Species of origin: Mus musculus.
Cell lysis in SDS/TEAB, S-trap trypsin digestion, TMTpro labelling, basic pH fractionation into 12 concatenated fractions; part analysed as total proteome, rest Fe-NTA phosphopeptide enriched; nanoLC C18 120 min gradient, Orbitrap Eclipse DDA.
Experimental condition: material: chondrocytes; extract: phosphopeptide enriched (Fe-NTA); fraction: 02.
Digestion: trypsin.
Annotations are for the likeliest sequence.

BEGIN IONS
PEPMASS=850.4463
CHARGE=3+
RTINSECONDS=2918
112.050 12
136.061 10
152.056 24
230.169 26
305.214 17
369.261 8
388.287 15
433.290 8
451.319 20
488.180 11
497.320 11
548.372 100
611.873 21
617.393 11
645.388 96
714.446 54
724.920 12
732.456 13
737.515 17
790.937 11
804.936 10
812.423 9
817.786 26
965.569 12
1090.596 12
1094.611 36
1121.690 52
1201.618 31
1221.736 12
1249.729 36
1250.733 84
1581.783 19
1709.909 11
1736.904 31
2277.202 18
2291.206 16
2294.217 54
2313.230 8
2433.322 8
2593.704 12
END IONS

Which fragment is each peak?
451.319: y(1), 548.372: y(2), 812.423: y(4), 737.515: b(1), 369.261: b(1)++, 433.290: b(2)++, 497.320: b(3)++, 1121.690: b(4), 1250.733: b(5), 724.920: b(7)++, 804.936: b(8)++, 617.393: y(3)-H3PO4, 714.446: y(4)-H3PO4, 1201.618: y(8)-H3PO4, 817.786: precursor-H3PO4+++, 488.180: EPTC[Carbamidomethyl] internal, 305.214: cleaved tag

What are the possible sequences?
[TMTpro]-K[TMTpro]QQQEPTC[Carbamidomethyl]EPS[Phospho]PK[TMTpro]
Estimated probability: 0.99
Next best: none found